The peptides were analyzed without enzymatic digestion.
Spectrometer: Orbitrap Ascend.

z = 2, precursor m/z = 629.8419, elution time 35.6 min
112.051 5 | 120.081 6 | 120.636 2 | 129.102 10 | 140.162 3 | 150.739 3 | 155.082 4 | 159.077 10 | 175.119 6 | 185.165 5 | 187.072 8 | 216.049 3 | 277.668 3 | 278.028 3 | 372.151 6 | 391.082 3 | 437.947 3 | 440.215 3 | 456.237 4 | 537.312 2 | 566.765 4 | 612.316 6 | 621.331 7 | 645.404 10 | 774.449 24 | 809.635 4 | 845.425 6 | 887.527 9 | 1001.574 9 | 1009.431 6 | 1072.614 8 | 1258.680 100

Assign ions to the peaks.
{"y1 +R": 175.119, "y5": 645.404, "y6 +E": 774.449, "y7 +I": 887.527, "y8 +N": 1001.574, "y9 +A": 1072.614, "b2 +DA": 187.072, "b4 +AN": 372.151, "a2": 159.077, "precursor-NH3++": 621.331, "precursor": 1258.680}

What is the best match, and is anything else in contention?
DAANIELQTKR [99%]

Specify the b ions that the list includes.
b2 and b4.

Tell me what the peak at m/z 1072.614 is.
The ion at m/z 1072.614 is y9, corresponding to the last 9 residues (ANIELQTKR), charge 1+.